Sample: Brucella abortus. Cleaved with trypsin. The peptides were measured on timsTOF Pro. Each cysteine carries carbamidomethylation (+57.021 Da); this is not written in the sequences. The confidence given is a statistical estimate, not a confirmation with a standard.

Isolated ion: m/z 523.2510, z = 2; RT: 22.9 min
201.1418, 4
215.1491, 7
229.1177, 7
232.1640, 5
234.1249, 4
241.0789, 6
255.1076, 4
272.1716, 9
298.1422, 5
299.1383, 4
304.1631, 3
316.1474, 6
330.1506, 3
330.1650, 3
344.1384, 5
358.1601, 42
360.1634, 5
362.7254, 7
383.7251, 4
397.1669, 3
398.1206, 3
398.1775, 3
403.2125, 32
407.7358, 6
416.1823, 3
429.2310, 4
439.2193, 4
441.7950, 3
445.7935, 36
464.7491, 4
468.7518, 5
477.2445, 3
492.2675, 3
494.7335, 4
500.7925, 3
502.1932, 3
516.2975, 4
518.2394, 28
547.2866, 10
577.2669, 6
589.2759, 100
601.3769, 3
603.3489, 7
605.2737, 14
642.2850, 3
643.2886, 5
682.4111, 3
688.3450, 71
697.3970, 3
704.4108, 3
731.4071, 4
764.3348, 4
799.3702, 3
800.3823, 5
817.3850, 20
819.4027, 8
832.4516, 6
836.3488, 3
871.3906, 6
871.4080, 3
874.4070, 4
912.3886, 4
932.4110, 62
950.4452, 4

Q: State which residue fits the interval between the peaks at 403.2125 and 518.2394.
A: The gap is 115.0269, which matches aspartate (D), residue mass 115.0269.

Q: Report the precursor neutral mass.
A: It comes to 1044.487 Da, via (m/z − 1.00728) × 2.

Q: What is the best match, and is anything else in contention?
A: LDEVADMPR - 0.99

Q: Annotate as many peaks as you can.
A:
229.1177: b2
272.1716: y2
330.1650: a3
358.1601: b3
403.2125: y3
439.2193: b4-H2O
518.2394: y4
589.2759: y5
643.2886: b6
688.3450: y6
799.3702: y7-H2O
817.3850: y7
871.3906: b8
932.4110: y8

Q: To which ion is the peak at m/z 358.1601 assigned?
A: At m/z 358.1601: b3, corresponding to the first 3 residues (LDE), charge 1+.

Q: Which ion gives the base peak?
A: The signal at m/z 589.2759 corresponds to y5, namely the last 5 residues (ADMPR), charge 1+.

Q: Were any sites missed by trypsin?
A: No, none.